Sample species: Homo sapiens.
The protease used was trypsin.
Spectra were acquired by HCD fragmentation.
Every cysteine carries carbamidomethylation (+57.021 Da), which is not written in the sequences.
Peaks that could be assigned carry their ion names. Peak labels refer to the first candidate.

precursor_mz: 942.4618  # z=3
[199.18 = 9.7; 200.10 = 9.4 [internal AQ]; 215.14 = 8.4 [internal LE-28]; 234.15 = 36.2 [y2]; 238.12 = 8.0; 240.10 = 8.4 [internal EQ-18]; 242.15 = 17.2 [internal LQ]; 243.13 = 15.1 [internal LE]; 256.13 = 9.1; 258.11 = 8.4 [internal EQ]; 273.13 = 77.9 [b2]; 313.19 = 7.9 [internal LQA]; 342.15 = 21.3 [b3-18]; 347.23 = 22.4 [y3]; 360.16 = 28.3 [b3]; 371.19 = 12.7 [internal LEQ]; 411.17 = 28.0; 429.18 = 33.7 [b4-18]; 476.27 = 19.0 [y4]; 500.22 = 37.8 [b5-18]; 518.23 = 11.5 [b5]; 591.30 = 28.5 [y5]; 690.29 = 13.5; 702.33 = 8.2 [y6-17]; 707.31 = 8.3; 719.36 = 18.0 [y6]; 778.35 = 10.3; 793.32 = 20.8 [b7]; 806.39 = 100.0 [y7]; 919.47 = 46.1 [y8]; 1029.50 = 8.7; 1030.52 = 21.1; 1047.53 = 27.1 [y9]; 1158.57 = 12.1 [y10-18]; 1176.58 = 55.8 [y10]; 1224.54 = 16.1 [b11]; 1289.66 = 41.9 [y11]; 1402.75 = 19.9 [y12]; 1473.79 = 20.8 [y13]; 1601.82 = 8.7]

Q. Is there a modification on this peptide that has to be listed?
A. Yes, the following: acetylation on the N-terminus and oxidation on M7.

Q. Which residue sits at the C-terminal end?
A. Residue: lysine (K).

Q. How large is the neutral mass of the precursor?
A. Neutral mass: 2824.364 Da; formula: (m/z − 1.00728) × 3.

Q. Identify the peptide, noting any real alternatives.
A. [Acetyl]-MVSSAQM[Oxidation]GFNLQALLEQLSQDELSK
Certainty: very high, 99%

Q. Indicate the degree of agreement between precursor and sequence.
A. The theoretical value, m/z 942.4614, yields a relative error of +0.5 ppm.

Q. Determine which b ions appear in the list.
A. b2, b3, b5, b7 and b11.

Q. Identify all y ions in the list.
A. y2, y3, y4, y5, y6, y7, y8, y9, y10, y11, y12 and y13.